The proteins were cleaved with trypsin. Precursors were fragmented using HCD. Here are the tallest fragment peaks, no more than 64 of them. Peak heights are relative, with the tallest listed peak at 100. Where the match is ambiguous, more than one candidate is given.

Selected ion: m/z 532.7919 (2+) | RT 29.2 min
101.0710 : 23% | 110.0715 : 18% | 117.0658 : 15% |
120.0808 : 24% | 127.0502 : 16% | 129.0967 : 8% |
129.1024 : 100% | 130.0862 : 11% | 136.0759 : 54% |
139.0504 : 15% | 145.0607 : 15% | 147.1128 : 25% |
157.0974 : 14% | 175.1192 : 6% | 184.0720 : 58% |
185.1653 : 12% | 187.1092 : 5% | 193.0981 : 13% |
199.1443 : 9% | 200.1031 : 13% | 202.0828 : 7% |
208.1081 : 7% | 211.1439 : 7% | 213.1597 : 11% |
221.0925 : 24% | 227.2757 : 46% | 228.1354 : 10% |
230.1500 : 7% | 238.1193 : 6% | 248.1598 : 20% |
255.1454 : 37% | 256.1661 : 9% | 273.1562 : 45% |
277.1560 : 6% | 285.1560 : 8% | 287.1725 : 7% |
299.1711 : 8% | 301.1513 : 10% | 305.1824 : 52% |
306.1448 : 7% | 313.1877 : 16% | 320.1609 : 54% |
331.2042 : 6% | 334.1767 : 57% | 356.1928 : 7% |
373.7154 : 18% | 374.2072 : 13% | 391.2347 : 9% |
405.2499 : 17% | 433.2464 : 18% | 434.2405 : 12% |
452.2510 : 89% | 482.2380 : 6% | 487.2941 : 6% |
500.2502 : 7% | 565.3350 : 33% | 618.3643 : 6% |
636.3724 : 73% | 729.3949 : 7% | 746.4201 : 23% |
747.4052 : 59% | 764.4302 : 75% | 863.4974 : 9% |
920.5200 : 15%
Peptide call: GSGVQAIFGTK [very high]
PTMs: none
Theoretical neutral mass: 1063.5662 Da
Mass error: +2.9 ppm
Intensity explained: 67%
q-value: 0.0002
Neutral mass: 1063.569 Da
Specificity: one end was not made by the enzyme
Peak labels:
101.0710 : 23% Q immonium | 110.0715 : 18% ? | 117.0658 : 15% a2 |
120.0808 : 24% F immonium | 127.0502 : 16% b2-18 | 129.0967 : 8% ? |
129.1024 : 100% y1-18 | 130.0862 : 11% y1-17 | 136.0759 : 54% ? |
139.0504 : 15% ? | 145.0607 : 15% b2 | 147.1128 : 25% y1 |
157.0974 : 14% internal GV | 175.1192 : 6% ? | 184.0720 : 58% b3-18 |
185.1653 : 12% ? | 187.1092 : 5% ? | 193.0981 : 13% ? |
199.1443 : 9% ? | 200.1031 : 13% internal QA | 202.0828 : 7% b3 |
208.1081 : 7% ? | 211.1439 : 7% ? | 213.1597 : 11% ? |
221.0925 : 24% ? | 227.2757 : 46% ? | 228.1354 : 10% internal VQ |
230.1500 : 7% y2-18 | 238.1193 : 6% ? | 248.1598 : 20% y2 |
255.1454 : 37% ? | 256.1661 : 9% ? | 273.1562 : 45% a4 |
277.1560 : 6% ? | 285.1560 : 8% internal GVQ | 287.1725 : 7% y3-18 |
299.1711 : 8% internal VQA | 301.1513 : 10% b4 | 305.1824 : 52% y3 |
306.1448 : 7% internal FGT | 313.1877 : 16% internal QAI | 320.1609 : 54% ? |
331.2042 : 6% ? | 334.1767 : 57% ? | 356.1928 : 7% internal GVQA |
373.7154 : 18% y7-18^2+ | 374.2072 : 13% y7-17^2+ | 391.2347 : 9% ? |
405.2499 : 17% ? | 433.2464 : 18% ? | 434.2405 : 12% y4-18 |
452.2510 : 89% y4 | 482.2380 : 6% b6-18 | 487.2941 : 6% ? |
500.2502 : 7% b6 | 565.3350 : 33% y5 | 618.3643 : 6% y6-18 |
636.3724 : 73% y6 | 729.3949 : 7% ? | 746.4201 : 23% y7-18 |
747.4052 : 59% y7-17 | 764.4302 : 75% y7 | 863.4974 : 9% y8 |
920.5200 : 15% y9